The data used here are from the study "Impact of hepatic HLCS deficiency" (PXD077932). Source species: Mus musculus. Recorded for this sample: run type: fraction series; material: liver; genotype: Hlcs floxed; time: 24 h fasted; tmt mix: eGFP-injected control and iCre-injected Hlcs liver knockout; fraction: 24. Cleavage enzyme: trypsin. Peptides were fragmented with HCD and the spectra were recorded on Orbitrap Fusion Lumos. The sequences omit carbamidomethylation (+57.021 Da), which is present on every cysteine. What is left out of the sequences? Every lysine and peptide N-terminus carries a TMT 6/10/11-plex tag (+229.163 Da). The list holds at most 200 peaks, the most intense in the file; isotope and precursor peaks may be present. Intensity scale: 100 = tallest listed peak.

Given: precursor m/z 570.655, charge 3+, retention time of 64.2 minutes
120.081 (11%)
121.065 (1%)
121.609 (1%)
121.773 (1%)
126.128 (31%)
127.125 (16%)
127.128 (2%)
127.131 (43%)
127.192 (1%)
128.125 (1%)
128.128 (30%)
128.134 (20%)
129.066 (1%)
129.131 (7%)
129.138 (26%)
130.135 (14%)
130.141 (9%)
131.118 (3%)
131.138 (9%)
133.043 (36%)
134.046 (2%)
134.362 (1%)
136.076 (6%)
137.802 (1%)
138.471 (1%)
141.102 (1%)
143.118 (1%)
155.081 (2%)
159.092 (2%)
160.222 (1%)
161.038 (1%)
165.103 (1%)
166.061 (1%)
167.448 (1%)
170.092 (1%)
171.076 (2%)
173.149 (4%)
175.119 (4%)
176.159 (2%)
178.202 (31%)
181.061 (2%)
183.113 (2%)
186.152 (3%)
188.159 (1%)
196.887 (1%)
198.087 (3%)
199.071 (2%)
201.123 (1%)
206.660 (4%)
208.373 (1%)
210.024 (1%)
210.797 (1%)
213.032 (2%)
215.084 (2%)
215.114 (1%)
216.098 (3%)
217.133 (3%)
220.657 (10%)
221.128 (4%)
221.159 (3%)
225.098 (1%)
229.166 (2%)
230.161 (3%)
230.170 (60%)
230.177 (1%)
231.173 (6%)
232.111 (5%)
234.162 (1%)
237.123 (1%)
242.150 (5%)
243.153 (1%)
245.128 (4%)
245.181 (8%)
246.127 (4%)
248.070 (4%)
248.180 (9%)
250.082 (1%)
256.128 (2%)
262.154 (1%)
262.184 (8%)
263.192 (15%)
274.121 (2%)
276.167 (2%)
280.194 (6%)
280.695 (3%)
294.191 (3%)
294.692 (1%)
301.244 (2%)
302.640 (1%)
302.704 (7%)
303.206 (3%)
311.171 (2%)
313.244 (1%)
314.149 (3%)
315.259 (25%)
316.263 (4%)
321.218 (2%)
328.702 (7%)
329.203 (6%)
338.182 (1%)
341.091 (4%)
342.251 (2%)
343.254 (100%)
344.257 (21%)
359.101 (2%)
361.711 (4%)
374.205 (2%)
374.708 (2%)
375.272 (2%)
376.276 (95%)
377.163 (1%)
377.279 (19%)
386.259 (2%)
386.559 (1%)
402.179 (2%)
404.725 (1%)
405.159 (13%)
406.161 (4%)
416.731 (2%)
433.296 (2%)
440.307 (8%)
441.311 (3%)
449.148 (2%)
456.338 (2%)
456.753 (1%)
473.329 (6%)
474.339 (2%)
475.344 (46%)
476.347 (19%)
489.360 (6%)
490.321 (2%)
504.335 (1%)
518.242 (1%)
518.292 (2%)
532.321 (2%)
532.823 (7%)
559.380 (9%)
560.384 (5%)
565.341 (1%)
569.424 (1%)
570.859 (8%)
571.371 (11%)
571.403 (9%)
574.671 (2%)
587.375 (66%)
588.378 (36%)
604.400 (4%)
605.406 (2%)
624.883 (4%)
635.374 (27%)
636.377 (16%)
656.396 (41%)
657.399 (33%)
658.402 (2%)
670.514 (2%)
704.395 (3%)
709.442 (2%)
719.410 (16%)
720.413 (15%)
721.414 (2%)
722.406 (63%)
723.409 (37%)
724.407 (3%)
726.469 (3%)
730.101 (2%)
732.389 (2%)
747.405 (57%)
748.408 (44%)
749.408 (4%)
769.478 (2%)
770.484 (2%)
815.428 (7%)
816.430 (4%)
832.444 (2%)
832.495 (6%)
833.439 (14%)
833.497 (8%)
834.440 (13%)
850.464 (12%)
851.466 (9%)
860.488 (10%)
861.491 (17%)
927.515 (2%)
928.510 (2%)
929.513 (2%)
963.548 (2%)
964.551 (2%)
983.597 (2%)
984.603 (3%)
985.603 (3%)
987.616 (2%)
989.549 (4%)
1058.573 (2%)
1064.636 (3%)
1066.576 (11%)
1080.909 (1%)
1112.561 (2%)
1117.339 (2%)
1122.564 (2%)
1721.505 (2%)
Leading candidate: IPFCLQSCVK, 99%
Modified residues: only the fixed ones | Backbone bonds with an ion: 9 of 9 | Protein: Glutaminase liver isoform, mitochondrial (Gls2, Q571F8) | Protein positions: 213-222 | Taxon: Mus musculus
Labelled peaks: 343.254 = b1; 376.276 = y1; 587.375 = b3; 722.406 = y4; 230.170 = intact tag; 747.405 = b4; 475.344 = y2; 748.408 = b4 isotope; 127.131 = reporter; 723.409 = y4 isotope; 133.043 = imm C(cam); 588.378 = b3 isotope; 126.128 = reporter; 128.128 = reporter; 635.374 = y3; 129.138 = reporter; 315.259 = a1; 344.257 = b1 isotope; 128.134 = reporter; 476.347 = y2 isotope; 377.279 = y1 isotope; 719.410 = a4; 127.125 = reporter; 636.377 = y3 isotope; 720.413 = a4 isotope; 833.439 = y5-NH3; 130.135 = reporter; 834.440 = y5-NH3 isotope; 405.159 = internal PFC; 850.464 = y5; 120.081 = imm F; 860.488 = b5; 130.141 = reporter; 851.466 = y5 isotope; 559.380 = a3; 131.138 = reporter; 440.307 = b2; 129.131 = reporter; 231.173 = intact tag isotope; 832.495 = a5; 560.384 = a3 isotope; 242.150 = internal LQ; 361.711 = y4++; 246.127 = internal CL-CO; 245.128 = internal PF; 749.408 = b4 2nd isotope; 316.263 = a1 isotope; 248.070 = internal SC; 406.161 = internal PFC isotope; 704.395 = y4-H2O; 441.311 = b2 isotope; 216.098 = internal QS; 217.133 = internal PF-CO; 724.407 = y4 2nd isotope; 198.087 = internal QS-H2O; 963.548 = y6; 274.121 = internal CL; 127.128 = reporter; 134.046 = imm C(cam) isotope; 964.551 = y6 isotope; 402.179 = internal CLQ; 416.731 = y5-H2O++; 721.414 = a4 2nd isotope; 518.242 = internal PFCL; 243.153 = internal LQ isotope; 128.125 = reporter